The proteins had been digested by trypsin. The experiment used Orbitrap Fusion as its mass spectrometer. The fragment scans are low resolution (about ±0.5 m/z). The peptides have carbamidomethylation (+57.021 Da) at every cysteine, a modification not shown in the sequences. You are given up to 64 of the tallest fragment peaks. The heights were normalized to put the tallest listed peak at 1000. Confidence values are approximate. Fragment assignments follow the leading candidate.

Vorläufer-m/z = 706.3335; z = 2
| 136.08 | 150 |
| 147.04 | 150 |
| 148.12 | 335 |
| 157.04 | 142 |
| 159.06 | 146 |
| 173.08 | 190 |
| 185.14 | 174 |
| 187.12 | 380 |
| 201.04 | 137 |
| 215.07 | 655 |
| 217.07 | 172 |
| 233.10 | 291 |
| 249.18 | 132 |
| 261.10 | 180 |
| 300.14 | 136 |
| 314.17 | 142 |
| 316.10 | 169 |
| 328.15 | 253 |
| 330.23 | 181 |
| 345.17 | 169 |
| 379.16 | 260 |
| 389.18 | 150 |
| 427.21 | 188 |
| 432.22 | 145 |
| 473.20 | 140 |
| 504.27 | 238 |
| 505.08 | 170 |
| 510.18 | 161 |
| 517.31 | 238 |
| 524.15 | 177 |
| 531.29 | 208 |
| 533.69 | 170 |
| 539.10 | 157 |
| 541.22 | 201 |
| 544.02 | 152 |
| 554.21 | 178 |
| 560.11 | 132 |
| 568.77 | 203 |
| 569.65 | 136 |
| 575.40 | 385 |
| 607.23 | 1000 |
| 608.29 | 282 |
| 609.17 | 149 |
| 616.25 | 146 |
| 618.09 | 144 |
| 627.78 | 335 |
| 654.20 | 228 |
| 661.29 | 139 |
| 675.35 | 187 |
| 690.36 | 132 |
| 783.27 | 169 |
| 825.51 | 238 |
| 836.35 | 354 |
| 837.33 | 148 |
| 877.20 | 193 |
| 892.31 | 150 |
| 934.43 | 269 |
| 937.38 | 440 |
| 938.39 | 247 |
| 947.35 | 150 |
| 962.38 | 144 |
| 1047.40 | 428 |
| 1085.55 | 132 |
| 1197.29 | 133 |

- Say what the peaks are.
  {"y1+": 147.04, "y3+": 379.16, "y4+": 510.18, "y5+": 607.23, "y8+": 836.35, "y9+": 937.38, "b2+": 215.07, "b3+": 328.15, "b7+": 690.36, "y2-NH3+": 261.10, "a2+": 187.12, "a3+": 300.14, "y5+ 13C": 608.29, "y8+ 13C": 837.33, "y9+ 13C": 938.39}

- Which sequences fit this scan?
  * DVLFTGGDPMTMK (prob. 99%)

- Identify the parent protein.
  L-lysine 2,3-aminomutase (Tery_4391, Q10WJ5), residues 190 to 202.